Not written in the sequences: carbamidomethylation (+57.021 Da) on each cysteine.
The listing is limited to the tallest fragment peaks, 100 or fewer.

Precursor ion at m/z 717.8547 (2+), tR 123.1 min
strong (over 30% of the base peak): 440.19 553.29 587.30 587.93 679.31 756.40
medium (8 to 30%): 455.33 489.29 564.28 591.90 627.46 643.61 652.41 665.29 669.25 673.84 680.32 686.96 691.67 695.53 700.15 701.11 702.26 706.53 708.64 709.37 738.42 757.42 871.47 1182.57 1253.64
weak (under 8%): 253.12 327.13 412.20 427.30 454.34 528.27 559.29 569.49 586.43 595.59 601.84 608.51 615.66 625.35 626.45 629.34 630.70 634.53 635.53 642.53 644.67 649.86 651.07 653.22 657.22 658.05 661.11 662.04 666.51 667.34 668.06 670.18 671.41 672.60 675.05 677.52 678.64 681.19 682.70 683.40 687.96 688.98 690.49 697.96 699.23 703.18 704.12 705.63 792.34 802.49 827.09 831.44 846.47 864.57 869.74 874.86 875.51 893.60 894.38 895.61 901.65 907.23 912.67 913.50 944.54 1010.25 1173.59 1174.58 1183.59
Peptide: VVDLTDIDPDVAY
Confidence: confident, 99%
Mods: none
Formula: C64H99N13O24
Mass error: +1.6 ppm
Cleavages seen: 7 of 12
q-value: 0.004
From protein: Leukotriene A-4 hydrolase (LTA4H, P09960)
Protein positions: 367-379
Protein's organism: Homo sapiens
Residues the ladder does not order: V1-L4, P9-V11
Ions assigned: 253.12: y2, 427.30: b4, 528.27: b5, 564.28: y5, 625.35: b6-18, 679.31: y6, 680.32: y6 iso1, 738.42: b7-18, 756.40: b7, 757.42: b7 iso1, 792.34: y7, 871.47: b8, 1182.57: b11, 1183.59: b11 iso1, 1253.64: b12

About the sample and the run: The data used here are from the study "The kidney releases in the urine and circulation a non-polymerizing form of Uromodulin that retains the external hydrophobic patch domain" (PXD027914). The origin of the sample is Homo sapiens. Conditions of this sample: method: Orbitrap Fusion Lumos, chymotrypsin digest, CID. The proteins had been digested by chymotrypsin. For these spectra the fragmentation method was CID. Fragment masses are of low resolution, good to about 0.5 m/z.